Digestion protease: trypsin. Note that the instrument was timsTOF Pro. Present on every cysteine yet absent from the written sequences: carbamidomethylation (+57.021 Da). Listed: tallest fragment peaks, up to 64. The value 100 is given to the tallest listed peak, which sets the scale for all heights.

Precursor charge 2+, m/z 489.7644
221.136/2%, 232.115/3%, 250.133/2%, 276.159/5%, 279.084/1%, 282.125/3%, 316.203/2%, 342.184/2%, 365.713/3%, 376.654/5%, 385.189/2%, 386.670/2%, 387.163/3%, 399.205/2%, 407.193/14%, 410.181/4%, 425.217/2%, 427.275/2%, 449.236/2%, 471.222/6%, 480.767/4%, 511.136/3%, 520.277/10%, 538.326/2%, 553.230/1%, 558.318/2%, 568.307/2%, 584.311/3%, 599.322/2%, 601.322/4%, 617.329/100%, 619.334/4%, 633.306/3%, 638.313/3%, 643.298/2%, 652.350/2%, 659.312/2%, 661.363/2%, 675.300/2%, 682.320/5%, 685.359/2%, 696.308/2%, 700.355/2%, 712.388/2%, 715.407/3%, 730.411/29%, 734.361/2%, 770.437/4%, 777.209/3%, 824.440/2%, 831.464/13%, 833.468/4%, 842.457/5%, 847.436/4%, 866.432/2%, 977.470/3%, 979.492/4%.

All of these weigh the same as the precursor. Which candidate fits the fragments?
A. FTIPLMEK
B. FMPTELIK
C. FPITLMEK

Candidate A: FTIPLMEK.

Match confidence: 0.99
Ion assignments:
342.184: internal PLM
365.713: y_6^2+
407.193: y_3
471.222: internal PLME
480.767: precursor-H2O^2+
520.277: y_4
599.322: y_5-H2O
617.329: y_5
730.411: y_6
831.464: y_7